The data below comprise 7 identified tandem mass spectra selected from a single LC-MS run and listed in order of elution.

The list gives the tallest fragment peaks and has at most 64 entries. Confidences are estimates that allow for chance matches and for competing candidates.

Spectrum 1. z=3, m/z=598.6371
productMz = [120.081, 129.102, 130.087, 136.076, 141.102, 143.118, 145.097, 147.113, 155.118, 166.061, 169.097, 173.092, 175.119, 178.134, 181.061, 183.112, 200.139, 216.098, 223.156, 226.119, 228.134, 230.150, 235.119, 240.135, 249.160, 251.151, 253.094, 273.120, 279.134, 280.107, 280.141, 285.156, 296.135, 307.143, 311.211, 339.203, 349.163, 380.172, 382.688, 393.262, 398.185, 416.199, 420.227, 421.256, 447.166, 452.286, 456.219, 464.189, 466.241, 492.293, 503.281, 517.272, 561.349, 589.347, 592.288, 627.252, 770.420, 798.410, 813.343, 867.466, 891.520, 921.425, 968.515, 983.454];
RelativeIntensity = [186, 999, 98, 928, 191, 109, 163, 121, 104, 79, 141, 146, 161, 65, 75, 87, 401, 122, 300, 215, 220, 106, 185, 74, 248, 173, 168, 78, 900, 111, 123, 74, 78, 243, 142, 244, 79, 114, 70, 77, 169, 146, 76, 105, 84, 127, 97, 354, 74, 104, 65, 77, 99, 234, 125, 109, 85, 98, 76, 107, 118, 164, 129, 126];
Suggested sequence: ATKPNHDYPAGLIHPY (confidence 85%)
Modified residues: none
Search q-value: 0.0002
Fragment annotation: Y immonium at 136.076, a2 at 145.097, b2 at 173.092, internal-PAG at 226.119, y2 at 279.134, internal-PAGL at 339.203, internal-PNH at 349.163, b7^2 at 382.688, y3-H2O at 398.185, internal-GLIH at 421.256, internal-PAGLI at 452.286, internal-PNHD at 464.189, internal-PAGLIH at 589.347, internal-PNHDY at 627.252, y7 at 770.420, b15-NH3^2 at 798.410, y8 at 867.466

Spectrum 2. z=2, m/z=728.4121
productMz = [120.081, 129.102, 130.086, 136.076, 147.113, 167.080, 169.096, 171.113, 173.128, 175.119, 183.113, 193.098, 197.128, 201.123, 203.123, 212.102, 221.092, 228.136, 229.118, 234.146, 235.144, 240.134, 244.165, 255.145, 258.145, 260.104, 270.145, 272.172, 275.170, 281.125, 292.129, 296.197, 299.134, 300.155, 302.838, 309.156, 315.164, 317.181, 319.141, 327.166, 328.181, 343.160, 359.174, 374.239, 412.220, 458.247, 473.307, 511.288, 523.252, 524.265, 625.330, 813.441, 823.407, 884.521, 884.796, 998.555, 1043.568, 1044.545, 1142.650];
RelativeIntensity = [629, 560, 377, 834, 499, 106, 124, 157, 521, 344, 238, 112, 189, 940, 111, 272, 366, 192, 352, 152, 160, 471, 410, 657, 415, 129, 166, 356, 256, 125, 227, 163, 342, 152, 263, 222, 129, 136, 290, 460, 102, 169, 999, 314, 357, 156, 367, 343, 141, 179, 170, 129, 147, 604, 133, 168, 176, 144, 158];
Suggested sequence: GSISLNPNSIVVQK (confidence 99%)
Modified residues: none
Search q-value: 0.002
Fragment annotation: y1-H2O at 129.102, y1-NH3 at 130.086, y1 at 147.113, b3-H2O at 240.134, b3 at 258.145, y2 at 275.170, internal-PNS-H2O at 281.125, internal-PNS at 299.134, internal-SLN at 315.164, b4-H2O at 327.166, y3 at 374.239, internal-SLNP at 412.220, y4 at 473.307, internal-PNSIV at 511.288, y8 at 884.521, y9 at 998.555

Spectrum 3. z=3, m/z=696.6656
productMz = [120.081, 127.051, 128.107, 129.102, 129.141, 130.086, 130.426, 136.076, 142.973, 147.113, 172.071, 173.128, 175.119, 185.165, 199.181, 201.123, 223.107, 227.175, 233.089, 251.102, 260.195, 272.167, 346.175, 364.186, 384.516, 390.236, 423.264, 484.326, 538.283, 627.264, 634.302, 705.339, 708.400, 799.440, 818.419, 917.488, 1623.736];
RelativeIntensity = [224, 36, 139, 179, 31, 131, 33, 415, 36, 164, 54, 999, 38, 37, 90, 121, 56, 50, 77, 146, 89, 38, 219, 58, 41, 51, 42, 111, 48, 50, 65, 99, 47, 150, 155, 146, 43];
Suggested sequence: TVGNFGNHEFNYGLDYLK (confidence 90%)
Modified residues: none
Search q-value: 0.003
Fragment annotation: F immonium at 120.081, y1-H2O at 129.102, y1-NH3 at 130.086, Y immonium at 136.076, y1 at 147.113, internal-GN at 172.071, a2 at 173.128, b2 at 201.123, y2 at 260.195, y3 at 423.264, y4 at 538.283, y6 at 708.400

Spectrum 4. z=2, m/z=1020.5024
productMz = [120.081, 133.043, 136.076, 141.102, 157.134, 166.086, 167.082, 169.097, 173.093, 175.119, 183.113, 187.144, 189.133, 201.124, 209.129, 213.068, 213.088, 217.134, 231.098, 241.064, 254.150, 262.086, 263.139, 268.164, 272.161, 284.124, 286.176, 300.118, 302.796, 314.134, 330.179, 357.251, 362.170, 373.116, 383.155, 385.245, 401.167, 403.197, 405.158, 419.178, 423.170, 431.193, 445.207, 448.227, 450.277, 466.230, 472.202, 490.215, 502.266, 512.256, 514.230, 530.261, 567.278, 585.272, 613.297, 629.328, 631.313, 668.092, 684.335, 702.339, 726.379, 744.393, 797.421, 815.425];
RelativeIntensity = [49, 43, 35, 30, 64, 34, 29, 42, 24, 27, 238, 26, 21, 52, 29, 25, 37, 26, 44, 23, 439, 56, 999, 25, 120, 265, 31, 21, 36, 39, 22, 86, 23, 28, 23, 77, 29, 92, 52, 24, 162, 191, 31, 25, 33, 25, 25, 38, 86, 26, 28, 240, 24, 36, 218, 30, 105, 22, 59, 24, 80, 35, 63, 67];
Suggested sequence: VTAIPADFVTIASTETC(cam)PF (confidence 90%)
Modified residues: carbamidomethylation on C17
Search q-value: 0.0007
Fragment annotation: F immonium at 120.081, C(cam) immonium at 133.043, internal-PA-CO at 141.102, y1 at 166.086, internal-PA at 169.097, internal-TA at 173.093, b2-H2O at 183.113, b2 at 201.124, internal-TE-H2O at 213.088, internal-TE at 231.098, b3-H2O at 254.150, internal-TC(cam) at 262.086, y2 at 263.139, internal-TAI-H2O at 268.164, b3 at 272.161, internal-PAD at 284.124, internal-TAI at 286.176, a4 at 357.251, internal-DFV at 362.170, b4 at 385.245, y3-H2O at 405.158, internal-STET at 419.178, y3 at 423.170, internal-PADF at 431.193, internal-PADFV at 530.261, internal-PADFVT at 631.313, b8-H2O at 797.421, b8 at 815.425

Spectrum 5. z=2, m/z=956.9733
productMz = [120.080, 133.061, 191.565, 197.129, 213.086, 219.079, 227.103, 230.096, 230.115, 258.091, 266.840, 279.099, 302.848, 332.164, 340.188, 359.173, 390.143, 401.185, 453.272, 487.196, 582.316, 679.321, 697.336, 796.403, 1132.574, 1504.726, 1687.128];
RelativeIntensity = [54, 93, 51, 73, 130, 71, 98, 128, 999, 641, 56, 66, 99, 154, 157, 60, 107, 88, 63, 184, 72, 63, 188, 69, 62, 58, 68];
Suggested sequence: M(ox)ALSLPELLEDVVPC(cam)PN (confidence 90%)
Modified residues: oxidation on M1 and carbamidomethylation on C15
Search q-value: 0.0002
Fragment annotation: y1 at 133.061, internal-VP at 197.129, y2-NH3 at 213.086, b2 at 219.079, internal-PE at 227.103, internal-PC(cam)-CO at 230.096, y2 at 230.115, internal-PC(cam) at 258.091, b3 at 332.164, internal-LPE at 340.188, y3 at 390.143, b4-H2O at 401.185, internal-LPEL at 453.272, y4 at 487.196, internal-PELLE at 582.316, internal-PELLED at 697.336

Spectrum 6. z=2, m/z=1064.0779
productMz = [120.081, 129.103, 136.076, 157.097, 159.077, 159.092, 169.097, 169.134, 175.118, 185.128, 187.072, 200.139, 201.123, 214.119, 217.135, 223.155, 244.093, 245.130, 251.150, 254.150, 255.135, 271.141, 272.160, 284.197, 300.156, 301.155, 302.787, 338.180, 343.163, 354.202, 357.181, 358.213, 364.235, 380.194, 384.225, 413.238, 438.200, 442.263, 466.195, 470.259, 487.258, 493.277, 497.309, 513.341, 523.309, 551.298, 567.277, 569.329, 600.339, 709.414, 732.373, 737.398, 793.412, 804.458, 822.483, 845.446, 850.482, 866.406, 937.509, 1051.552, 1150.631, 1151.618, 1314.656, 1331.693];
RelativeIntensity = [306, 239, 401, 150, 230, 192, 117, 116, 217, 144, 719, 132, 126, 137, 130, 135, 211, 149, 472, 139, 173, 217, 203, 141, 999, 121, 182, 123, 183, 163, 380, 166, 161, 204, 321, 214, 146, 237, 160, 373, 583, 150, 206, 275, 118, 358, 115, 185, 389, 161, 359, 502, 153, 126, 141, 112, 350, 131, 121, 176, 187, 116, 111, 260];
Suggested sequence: DALLGVNIPFIEIHLSNVY (confidence 90%)
Modified residues: none
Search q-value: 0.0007
Fragment annotation: F immonium at 120.081, Y immonium at 136.076, a2 at 159.077, b2 at 187.072, internal-GVN at 271.141, a3 at 272.160, internal-LLG at 284.197, b3 at 300.156, internal-HLS at 338.180, internal-IPF at 358.213, internal-IHL at 364.235, internal-EIH at 380.194, internal-LGVN at 384.225, b4 at 413.238, a5 at 442.263, b5 at 470.259, internal-PFIE at 487.258, internal-IEIH at 493.277, b6 at 569.329, internal-PFIEI at 600.339, y6 at 732.373, internal-PFIEIH at 737.398, y7 at 845.446, y11-NH3 at 1314.656, y11 at 1331.693

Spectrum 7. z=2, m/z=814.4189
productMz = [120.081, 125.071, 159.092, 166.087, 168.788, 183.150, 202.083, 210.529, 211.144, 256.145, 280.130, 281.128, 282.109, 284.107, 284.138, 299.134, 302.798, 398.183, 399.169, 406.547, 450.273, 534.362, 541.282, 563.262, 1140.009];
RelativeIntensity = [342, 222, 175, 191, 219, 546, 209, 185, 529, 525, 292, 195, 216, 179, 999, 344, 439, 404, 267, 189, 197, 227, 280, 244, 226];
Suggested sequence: NSPLPLLGC(cam)IPWNF (confidence 90%)
Modified residues: carbamidomethylation on C9
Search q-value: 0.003
Fragment annotation: F immonium at 120.081, W immonium at 159.092, y1 at 166.087, b2 at 202.083, y2 at 280.130, b3-H2O at 281.128, b3-NH3 at 282.109, b3 at 299.134, internal-PWN at 398.183, internal-PLPLL at 534.362, internal-PLLGC(cam) at 541.282, y4 at 563.262

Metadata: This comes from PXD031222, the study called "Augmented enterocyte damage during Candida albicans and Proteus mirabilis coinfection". The study's record names Candida albicans and Proteus mirabilis HI4320. The proteins underwent trypsin digestion. Instrument: Q Exactive HF.